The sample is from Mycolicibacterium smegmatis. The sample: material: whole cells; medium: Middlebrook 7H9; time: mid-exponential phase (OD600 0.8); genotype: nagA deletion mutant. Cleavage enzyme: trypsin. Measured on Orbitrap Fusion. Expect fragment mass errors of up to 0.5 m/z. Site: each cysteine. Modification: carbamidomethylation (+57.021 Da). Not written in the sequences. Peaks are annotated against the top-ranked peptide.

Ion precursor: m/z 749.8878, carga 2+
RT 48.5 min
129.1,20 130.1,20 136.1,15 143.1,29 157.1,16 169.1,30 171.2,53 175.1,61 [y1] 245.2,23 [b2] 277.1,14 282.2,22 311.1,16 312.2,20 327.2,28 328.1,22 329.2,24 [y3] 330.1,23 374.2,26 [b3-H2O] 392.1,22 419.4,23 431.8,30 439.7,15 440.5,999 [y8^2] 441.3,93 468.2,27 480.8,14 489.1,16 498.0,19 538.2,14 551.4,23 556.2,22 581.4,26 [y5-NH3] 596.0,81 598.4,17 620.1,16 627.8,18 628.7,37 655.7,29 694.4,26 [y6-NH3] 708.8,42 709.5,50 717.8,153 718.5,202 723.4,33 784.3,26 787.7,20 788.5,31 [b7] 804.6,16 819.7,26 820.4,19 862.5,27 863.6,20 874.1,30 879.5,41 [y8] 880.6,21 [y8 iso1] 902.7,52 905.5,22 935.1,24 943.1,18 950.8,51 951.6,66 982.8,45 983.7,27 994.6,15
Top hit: EDM(ox)IDPAILRPGR (confident, 99%)
Formula: C63H107N19O21S; Mass error: +0.1 ppm; Bonds covered: 5 of 12; Taxon: Mycolicibacterium smegmatis; Precursor neutral mass: 1497.761 Da; Order taken from the database: E1-D2, M3-D5, P6-A7, I8-R10, P11-G12